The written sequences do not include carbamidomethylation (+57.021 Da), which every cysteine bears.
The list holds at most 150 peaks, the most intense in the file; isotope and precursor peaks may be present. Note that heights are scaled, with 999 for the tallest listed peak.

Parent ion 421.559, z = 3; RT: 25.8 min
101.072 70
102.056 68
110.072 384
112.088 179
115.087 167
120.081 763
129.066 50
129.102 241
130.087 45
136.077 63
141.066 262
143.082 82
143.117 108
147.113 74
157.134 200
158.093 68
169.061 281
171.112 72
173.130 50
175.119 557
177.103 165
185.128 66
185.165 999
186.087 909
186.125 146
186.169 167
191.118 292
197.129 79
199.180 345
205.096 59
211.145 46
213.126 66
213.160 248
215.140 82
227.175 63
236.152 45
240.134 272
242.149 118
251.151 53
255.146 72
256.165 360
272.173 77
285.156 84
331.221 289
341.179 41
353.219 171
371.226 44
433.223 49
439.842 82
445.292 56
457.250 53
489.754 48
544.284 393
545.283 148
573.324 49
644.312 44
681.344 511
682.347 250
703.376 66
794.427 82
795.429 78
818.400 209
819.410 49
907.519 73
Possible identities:
* ANVLGFTNDRR: 99%
Modified residues: none
Theoretical neutral mass: 1261.6527 Da
Matched intensity: 28%
Backbone bonds with an ion: 5 of 10
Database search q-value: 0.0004
Measured neutral mass: 1261.655 Da
Assignments: 175.119 y1, 331.221 y2, 186.087 b2, 285.156 b3, 703.376 b7, 644.312 y5-17, 169.061 b2-17, 158.093 a2, 112.088 imm. R-17, 120.081 imm. F
Likely also present: IVAALLHSNAPR, 3+, precursor 421.25. Ions: 213.160 b2, 272.173 y2, 457.250 y4, 544.284 y5, 681.344 y6, 794.427 y7

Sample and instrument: The specimen is from Microbacterium sp. Experimental condition: strain: HG3. Enzyme used for proteolysis: trypsin. The instrument used was Q Exactive HF.